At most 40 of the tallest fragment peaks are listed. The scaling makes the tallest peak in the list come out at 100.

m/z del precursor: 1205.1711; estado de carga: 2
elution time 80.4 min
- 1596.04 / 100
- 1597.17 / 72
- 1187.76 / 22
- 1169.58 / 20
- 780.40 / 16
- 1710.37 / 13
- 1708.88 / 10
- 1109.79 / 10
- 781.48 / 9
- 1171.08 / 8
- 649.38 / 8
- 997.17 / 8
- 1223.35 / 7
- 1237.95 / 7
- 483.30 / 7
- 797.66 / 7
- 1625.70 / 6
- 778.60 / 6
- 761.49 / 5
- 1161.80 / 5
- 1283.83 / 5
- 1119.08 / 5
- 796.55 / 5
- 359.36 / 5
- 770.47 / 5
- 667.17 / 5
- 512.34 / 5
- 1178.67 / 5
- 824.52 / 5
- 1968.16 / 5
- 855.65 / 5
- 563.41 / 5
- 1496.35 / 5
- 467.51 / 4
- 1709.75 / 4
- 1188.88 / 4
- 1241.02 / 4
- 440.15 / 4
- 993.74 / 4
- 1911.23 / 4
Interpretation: NSQLGNSIPDTISNIAALLQVLK
Conf.: probable, 90%
Modifications: none
Theoretical neutral mass: 2408.3275 Da
Backbone bonds with an ion: 6 of 22
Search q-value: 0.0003
Neutral mass: 2408.328 Da
Residues the ladder does not order: N1-S7, P9-I12, S13-I15, A17-Q20, V21-K23
What each peak is: y3 at 359.36 | b5-NH3 at 483.30 | b8-H2O at 796.55 | y8 at 855.65 | y11 at 1169.58 | b12-NH3 at 1223.35 | y15 at 1596.04 | y15 isotope at 1597.17 | b16 at 1625.70 | y16 at 1708.88 | y16 isotope at 1709.75

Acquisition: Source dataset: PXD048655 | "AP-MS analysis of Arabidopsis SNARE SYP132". The specimen is from Arabidopsis thaliana. Sample conditions: material: plasma membrane fraction, GFP-trap co-immunoprecipitate. Cleaved with trypsin. Instrument: LTQ Orbitrap Elite; fragmentation: CID. Fragment tolerance: 0.5 m/z.